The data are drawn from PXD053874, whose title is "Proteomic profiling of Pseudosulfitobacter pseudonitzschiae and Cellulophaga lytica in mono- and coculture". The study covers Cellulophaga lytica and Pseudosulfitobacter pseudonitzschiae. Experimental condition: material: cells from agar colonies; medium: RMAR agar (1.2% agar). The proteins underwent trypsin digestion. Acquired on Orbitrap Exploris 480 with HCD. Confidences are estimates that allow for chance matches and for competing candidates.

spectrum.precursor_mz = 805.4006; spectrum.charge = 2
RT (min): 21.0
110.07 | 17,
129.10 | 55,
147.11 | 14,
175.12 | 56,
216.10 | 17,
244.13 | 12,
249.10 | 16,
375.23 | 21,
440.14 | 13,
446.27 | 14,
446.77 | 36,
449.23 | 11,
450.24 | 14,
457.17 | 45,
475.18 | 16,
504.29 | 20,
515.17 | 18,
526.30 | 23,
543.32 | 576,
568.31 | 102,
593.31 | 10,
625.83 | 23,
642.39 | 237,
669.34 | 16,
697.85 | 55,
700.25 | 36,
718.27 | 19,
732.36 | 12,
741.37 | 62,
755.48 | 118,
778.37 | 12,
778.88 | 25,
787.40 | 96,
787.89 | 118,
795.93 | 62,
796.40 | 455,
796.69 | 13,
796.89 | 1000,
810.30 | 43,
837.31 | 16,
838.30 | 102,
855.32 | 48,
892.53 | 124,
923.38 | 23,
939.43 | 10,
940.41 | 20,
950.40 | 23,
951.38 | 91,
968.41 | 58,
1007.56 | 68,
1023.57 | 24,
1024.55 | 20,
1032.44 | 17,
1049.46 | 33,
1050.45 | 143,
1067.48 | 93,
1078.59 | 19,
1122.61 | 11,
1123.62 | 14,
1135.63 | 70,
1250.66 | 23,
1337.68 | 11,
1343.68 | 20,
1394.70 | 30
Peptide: QSGSDGADHIVPASLR
Certainty: secure, 99%
Competing matches: nothing close
Modifications: none; Chemical formula: C66H108N22O25; Precursor mass error: +0.7 ppm; Explained intensity: 86%; Cleavages seen: 14 of 15; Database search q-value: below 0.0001; Taxon: Cellulophaga lytica; Precursor neutral mass: 1608.787 Da; Order not fixed by the main ion series: S14-L15
Labelled peaks: immonium H = 110.07, y1 = 175.12, b2 = 216.10, y3 = 375.23, y4 = 446.27, y8^2+ = 446.77, b5-H2O = 457.17, b5 = 475.18, y9^2+ = 504.29, b6-NH3 = 515.17, y5-NH3 = 526.30, y5 = 543.32, y11^2+ = 568.31, y12^2+ = 625.83, y6 = 642.39, y13^2+ = 669.34, y14^2+ = 697.85, b8-H2O = 700.25, b8 = 718.27, y15-H2O^2+ = 732.36, y15^2+ = 741.37, y7 = 755.48, parent-H2O^2+ = 796.40, parent-NH3^2+ = 796.89, b9-H2O = 837.31, b9-NH3 = 838.30, b9 = 855.32, y8 = 892.53, a10 = 940.41, b10-H2O = 950.40, b10-NH3 = 951.38, b10 = 968.41, y9 = 1007.56, b11-H2O = 1049.46, b11-NH3 = 1050.45, b11 = 1067.48, y10 = 1078.59, y11 = 1135.63, y12 = 1250.66, y13 = 1337.68, y14 = 1394.70